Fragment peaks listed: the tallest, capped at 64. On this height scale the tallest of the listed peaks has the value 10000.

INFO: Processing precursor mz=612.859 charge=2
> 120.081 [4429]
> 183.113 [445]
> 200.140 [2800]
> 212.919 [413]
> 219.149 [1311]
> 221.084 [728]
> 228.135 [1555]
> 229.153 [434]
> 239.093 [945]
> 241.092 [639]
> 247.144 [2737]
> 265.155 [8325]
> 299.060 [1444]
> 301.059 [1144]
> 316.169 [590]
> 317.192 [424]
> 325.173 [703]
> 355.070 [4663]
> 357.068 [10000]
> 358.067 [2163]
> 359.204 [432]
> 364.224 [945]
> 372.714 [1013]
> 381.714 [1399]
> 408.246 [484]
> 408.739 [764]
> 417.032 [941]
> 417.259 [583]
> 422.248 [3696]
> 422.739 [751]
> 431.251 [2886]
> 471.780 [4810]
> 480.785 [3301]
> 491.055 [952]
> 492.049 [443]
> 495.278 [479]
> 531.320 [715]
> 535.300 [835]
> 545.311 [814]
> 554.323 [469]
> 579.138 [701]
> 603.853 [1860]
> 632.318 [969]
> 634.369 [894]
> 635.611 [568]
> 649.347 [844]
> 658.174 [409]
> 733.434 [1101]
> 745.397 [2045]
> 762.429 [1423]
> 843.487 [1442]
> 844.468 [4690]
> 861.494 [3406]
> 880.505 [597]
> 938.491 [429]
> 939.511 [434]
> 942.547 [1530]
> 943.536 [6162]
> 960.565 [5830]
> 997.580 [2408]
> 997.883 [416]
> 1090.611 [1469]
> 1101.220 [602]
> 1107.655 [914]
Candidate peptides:
1) QVGVQHIVVFV [99%]
Calculated monoisotopic mass: 1223.7026 Da
Matched intensity: 66%
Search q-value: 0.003
Source protein: Elongation factor Tu, mitochondrial (TUF1, P02992)
Taxon: Saccharomyces cerevisiae
Neutral mass: 1223.703 Da
Residues whose order the peaks leave open: Q1-V2, G3-H6
Ion assignments:
y2: 265.155
b9-NH3: 943.536
b9: 960.565
b9-H2O^2: 471.780
b8-NH3: 844.468
imm(F): 120.081
b8-H2O^2: 422.248
b8: 861.494
b9^2: 480.785
b8^2: 431.251
a2: 200.140
y2-H2O: 247.144
y9: 997.580
b7-NH3: 745.397
prec-H2O^2: 603.853
b2: 228.135
b9-H2O: 942.547
b10-NH3: 1090.611
b8-H2O: 843.487
b7: 762.429
b7^2: 381.714
b7-H2O^2: 372.714
b6-NH3: 632.318
y3: 364.224
b6: 649.347
b10-H2O^2: 545.311
b8-NH3^2: 422.739
b6^2: 325.173
b6-H2O^2: 316.169
b10^2: 554.323

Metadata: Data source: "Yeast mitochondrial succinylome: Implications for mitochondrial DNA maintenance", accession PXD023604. This one is from Saccharomyces cerevisiae. The study maps lysine succinylation of proteins in purified mitochondria of Saccharomyces cerevisiae. Mitoplasts from wild type and an LSC1 deletion strain (succinyl-CoA ligase subunit) were analysed in biological triplicates, with anti-succinyllysine enrichment and a protein background aliquot. The enzyme used for digestion was trypsin. Fragment spectra were generated by HCD and measured on LTQ Orbitrap Elite.